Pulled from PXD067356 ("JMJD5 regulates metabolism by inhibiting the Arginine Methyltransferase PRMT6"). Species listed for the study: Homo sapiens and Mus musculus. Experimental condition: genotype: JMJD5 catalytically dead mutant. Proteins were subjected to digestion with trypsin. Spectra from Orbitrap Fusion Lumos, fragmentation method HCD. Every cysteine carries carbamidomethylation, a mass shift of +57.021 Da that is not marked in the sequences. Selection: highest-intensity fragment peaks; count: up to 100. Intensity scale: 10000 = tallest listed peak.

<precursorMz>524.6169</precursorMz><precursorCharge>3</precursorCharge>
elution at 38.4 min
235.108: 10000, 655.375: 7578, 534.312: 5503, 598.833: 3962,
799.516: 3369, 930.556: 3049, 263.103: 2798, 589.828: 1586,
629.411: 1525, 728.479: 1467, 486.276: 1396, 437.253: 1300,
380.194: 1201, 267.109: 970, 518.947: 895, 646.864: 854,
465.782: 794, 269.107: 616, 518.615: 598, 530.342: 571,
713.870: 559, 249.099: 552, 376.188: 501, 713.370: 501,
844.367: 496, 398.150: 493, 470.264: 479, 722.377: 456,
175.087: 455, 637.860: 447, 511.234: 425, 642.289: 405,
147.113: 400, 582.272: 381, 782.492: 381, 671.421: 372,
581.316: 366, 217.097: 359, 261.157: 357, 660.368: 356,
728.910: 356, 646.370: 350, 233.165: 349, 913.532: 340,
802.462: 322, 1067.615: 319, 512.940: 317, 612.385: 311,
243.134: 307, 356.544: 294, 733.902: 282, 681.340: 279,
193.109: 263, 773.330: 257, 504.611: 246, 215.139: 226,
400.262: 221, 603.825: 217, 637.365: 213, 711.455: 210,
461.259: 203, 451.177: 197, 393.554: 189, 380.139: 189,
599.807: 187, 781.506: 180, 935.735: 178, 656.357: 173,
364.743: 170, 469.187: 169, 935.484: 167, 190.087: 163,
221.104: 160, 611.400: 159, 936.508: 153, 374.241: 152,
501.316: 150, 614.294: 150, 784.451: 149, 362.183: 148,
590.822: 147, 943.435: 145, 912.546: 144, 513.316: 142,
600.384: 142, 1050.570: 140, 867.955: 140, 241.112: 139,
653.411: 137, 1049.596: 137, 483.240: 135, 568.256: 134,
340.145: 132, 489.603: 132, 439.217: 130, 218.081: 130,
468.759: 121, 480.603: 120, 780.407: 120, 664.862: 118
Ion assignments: 147.113 y_1, 215.139 internal LE-CO, 235.108 a_2, 241.112 internal HM-CO, 243.134 internal LE, 249.099 internal EH-H2O, 261.157 y_2, 263.103 b_2, 267.109 internal EH, 269.107 internal HM, 340.145 internal HMA, 362.183 internal LEH-H2O, 364.743 y_6++, 374.241 y_3, 376.188 b_3, 380.139 internal EHM-H2O, 380.194 internal LEH, 398.150 internal EHM, 400.262 y_7++, 437.253 y_11+++, 439.217 internal HMAV, 465.782 y_8++, 469.187 internal EHMA, 486.276 y_12+++, 511.234 internal LEHM, 513.316 y_4-NH3, 518.615 p-H2O+++, 518.947 p-NH3+++, 530.342 y_4, 534.312 y_9++, 589.828 y_10-H2O++, 598.833 y_10++, 599.807 b_10++, 612.385 y_5-NH3, 614.294 a_5, 629.411 y_5, 642.289 b_5, 646.370 y_11-H2O++, 646.864 y_11-NH3++, 655.375 y_11++, 711.455 y_6-NH3, 713.370 b_12++, 713.870 b_12++ iso1, 728.479 y_6, 728.910 y_12++, 773.330 b_6, 782.492 y_7-NH3, 799.516 y_7, 844.367 b_7, 913.532 y_8-NH3, 930.556 y_8, 943.435 b_8, 1067.615 y_9
Suggested sequence: DFLEHMAVVRINK - 99%
Calculated mass: 1570.8290 Da; Mass error: -0.1 ppm; Explained intensity: 85%; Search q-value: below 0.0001; Stretches of unproven order: none